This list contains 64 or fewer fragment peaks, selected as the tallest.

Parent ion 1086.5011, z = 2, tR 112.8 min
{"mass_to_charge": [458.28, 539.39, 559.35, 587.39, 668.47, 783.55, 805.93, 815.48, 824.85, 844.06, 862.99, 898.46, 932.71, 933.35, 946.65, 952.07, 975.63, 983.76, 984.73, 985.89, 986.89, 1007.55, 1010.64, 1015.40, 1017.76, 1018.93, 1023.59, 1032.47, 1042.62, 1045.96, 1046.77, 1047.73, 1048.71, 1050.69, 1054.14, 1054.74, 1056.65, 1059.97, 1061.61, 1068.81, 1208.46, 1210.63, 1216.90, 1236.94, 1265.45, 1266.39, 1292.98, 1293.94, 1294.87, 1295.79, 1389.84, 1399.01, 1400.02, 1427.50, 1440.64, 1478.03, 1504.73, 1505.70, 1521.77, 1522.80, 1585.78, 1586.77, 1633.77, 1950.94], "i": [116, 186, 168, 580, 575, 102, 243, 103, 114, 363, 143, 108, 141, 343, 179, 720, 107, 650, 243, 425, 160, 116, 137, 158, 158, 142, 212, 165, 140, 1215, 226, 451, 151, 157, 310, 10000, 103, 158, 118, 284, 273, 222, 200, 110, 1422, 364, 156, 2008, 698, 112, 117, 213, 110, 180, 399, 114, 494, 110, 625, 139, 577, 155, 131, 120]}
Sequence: (tmt)-NNEPMM(ox)YTYDEYK(tmt) (favoured, 80%) or (tmt)-NNEPM(ox)MYTYDEYK(tmt) (outside chance, 5%)
The doubt is over which residue is modified.
Source protein: Collagen alpha-1(VIII) chain (Col8a1, Q00780)
Location: 681-693
Precursor neutral mass: 2170.988 Da
Annotated peaks (first sequence): 587.39 [b3], 1585.78 [y10], 668.47 [y3], 1504.73 [b10], 1047.73 [y6], 1208.46 [b8-H2O], 1210.63 [y7], 539.39 [y2], 1586.77 [y10 13C], 1048.71 [y6 13C], 1633.77 [b11], 1505.70 [b10 13C]

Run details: Sample from Mus musculus. Proteins were subjected to digestion with trypsin. Note that the data were acquired on Orbitrap Fusion Lumos with CID fragmentation. Fragment tolerance: 0.5 m/z.